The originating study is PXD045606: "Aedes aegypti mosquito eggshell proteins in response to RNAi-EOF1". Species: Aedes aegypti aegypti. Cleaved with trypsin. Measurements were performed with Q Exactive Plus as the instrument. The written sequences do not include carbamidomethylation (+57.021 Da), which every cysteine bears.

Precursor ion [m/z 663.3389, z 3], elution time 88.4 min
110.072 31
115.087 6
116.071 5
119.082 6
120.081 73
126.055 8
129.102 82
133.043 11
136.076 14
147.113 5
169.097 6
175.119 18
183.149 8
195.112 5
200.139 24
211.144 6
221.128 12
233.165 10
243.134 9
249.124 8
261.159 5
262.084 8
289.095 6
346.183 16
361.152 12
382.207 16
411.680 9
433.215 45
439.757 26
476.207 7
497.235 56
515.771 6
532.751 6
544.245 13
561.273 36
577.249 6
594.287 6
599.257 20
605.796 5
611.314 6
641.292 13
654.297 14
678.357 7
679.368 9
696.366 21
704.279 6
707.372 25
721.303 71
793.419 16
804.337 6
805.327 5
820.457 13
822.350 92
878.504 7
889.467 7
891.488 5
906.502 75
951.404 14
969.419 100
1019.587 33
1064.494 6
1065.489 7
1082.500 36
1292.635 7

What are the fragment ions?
{"120.081": "immonium F", "133.043": "immonium C(cam)", "169.097": "b4-NH3++", "175.119": "y1", "183.149": "int PI-CO", "200.139": "b2", "211.144": "int PI", "221.128": "int FT-CO", "233.165": "int IF-CO", "249.124": "int FT", "261.159": "int IF", "262.084": "int TC", "289.095": "int CQ", "346.183": "y3", "361.152": "y6++", "382.207": "int PGLN", "411.680": "y7++", "433.215": "y4", "476.207": "y8-H2O++", "497.235": "int PGLND", "532.751": "y9-H2O++", "544.245": "y5-NH3", "561.273": "y5", "594.287": "int PGLNDP", "678.357": "b7-H2O", "696.366": "b7", "704.279": "y6-NH3", "721.303": "y6", "793.419": "b8", "804.337": "y7-H2O", "805.327": "y7-NH3", "822.350": "y7", "878.504": "a9", "906.502": "b9", "951.404": "y8-H2O", "969.419": "y8", "1019.587": "b10", "1064.494": "y9-H2O", "1065.489": "y9-H2O isotope", "1082.500": "y9", "1292.635": "y11"}

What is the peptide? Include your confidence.
AKPGLNDPIIFTCQSGNR, probability 98%